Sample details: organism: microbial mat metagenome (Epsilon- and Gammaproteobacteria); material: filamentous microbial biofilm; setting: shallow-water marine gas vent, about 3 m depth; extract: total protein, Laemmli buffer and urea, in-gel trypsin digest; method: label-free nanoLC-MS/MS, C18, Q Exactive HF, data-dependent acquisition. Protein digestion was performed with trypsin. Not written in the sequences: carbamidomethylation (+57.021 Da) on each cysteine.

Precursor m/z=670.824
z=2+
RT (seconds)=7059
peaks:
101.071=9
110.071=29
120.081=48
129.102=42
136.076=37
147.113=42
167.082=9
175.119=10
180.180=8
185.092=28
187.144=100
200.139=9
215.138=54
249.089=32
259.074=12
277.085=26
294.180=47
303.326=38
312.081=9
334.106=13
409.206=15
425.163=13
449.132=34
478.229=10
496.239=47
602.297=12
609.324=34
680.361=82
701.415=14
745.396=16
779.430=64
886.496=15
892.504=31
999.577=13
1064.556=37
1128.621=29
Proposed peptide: M(+15.99)EGDIVALSDFK
ID confidence: confident
Other possibilities: none found
Modifications: oxidation on M1
Formula: C58H93N13O21S
Theoretical neutral mass: 1339.6330 Da
Explained intensity: 58%
Neutral mass: 1339.633 Da
Fragment ions: 120.081 [immonium F] | 129.102 [y1-18] | 147.113 [y1] | 249.089 [a2] | 259.074 [b2-18] | 277.085 [b2] | 294.180 [y2] | 334.106 [b3] | 409.206 [y3] | 449.132 [b4] | 478.229 [y4-18] | 496.239 [y4] | 609.324 [y5] | 680.361 [y6] | 779.430 [y7] | 892.504 [y8] | 1064.556 [y10]